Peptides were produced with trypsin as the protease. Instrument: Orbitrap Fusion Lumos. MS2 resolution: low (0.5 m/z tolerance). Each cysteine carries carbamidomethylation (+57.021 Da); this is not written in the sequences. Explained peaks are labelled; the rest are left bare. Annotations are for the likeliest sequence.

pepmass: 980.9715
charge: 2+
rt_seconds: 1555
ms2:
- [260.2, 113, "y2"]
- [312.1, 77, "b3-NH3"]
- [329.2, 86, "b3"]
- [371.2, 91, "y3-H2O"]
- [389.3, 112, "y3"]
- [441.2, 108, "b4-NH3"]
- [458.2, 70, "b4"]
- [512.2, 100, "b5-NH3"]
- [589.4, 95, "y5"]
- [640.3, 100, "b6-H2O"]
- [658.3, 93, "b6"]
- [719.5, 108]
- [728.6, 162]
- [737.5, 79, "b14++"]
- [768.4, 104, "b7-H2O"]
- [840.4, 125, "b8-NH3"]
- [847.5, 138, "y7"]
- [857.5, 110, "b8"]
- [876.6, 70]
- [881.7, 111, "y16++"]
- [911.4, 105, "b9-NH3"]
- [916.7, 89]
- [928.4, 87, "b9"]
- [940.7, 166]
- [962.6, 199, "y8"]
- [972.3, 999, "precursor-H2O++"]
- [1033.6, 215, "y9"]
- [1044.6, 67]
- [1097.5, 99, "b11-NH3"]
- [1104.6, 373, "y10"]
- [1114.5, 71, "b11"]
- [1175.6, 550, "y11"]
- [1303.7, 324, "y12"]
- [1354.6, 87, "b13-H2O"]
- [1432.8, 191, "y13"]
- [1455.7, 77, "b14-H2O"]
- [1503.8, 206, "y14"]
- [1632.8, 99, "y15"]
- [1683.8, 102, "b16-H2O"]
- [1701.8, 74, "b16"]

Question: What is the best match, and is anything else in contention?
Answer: QAEEAEKAAADEETVELK (0.99)